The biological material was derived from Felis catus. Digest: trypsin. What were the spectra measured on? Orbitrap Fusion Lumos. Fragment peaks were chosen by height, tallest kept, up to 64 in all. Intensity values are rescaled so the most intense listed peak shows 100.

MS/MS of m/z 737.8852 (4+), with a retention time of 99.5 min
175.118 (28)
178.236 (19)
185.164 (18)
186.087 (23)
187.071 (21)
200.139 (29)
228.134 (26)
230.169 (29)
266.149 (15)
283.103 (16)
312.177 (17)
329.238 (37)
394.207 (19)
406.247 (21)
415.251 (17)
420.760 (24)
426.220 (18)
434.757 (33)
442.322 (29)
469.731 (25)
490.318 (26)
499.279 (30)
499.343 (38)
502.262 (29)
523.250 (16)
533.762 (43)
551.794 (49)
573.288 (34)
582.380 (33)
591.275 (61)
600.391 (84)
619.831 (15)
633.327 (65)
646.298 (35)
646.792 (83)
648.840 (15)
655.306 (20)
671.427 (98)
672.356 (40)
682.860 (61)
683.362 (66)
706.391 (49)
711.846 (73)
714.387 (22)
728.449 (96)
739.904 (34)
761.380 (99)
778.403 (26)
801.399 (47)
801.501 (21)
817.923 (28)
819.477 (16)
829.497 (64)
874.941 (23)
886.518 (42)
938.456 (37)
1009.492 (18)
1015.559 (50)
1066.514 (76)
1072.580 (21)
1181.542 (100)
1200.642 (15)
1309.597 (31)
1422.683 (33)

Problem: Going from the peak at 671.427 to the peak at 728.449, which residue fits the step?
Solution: The two peaks differ by 57.022; this matches glycine (G), residue mass 57.021.

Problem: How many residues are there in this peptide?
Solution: 26 residues in total.

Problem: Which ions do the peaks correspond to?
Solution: y1 +R (175.118), y2 +H (312.177), y3 +N (426.220), y4 +F (573.288), y5 +V (672.356), y6 +E (801.399), y7 +H (938.456), y7++ (469.731), y8 +A (1009.492), y9 +G (1066.514), y9++ (533.762), y10 +N[Deamidated] (1181.542), y10++ (591.275), y11 +Q (1309.597), y11++ (655.306), y12 +L (1422.683), y12++ (711.846), y13++ +V (761.380), y14++ +I (817.923), y15++ +N (874.941), b1 +[TMT6plex]-V (329.238), b2 +L (442.322), b3 +G (499.343), b4 +T (600.391), b5 +A (671.427), b6 +G (728.449), b7 +T (829.497), b8 +G (886.518), b9 +E (1015.559), b10 +G (1072.580), b11 +Q (1200.642), y11-H2O++ (646.298), y11-NH3++ (646.792), b4-H2O (582.380), a7 (801.501), int. GQ (186.087), int. GE (187.071), int. NI-CO (200.139), int. NI (228.134), tag ion (230.169)

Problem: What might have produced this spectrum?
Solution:
- [TMT6plex]-VLGTAGTGEGQNIVLQN[Deamidated]GAHEVFNHR (99%)

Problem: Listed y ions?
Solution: y1, y2, y3, y4, y5, y6, y7, y8, y9, y10, y11, y12, y13, y14 and y15.

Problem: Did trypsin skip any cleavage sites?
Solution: Missed sites: 0.

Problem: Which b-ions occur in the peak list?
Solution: b1, b2, b3, b4, b5, b6, b7, b8, b9, b10 and b11.

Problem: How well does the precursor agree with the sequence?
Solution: The theoretical m/z is 737.8849, which gives an error of +0.5 ppm.